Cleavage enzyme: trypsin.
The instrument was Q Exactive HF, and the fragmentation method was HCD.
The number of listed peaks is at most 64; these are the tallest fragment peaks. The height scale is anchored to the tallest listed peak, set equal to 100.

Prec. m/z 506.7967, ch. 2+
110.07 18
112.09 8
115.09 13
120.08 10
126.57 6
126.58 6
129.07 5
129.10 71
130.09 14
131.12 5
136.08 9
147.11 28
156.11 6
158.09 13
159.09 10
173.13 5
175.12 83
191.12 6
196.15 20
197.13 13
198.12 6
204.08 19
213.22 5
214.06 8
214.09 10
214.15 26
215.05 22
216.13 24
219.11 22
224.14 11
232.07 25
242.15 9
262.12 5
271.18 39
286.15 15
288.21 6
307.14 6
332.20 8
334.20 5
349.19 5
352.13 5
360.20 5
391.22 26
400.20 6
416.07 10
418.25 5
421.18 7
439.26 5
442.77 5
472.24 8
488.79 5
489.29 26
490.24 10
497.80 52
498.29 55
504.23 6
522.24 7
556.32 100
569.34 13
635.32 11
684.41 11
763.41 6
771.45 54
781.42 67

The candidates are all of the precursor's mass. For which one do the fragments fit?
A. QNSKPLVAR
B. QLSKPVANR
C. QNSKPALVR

B, namely QLSKPVANR.

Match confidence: confident
Assigned peaks:
imm R-17: 112.09
y(1)-17: 158.09
y(1): 175.12
a(2): 214.15
b(2)-18: 224.14
b(2): 242.15
y(6)-17(2+): 334.20
y(3): 360.20
b(4)-18: 439.26
y(8)(2+): 442.77
precursor-18(2+): 497.80
precursor-17(2+): 498.29
y(5): 556.32
y(6): 684.41
y(7): 771.45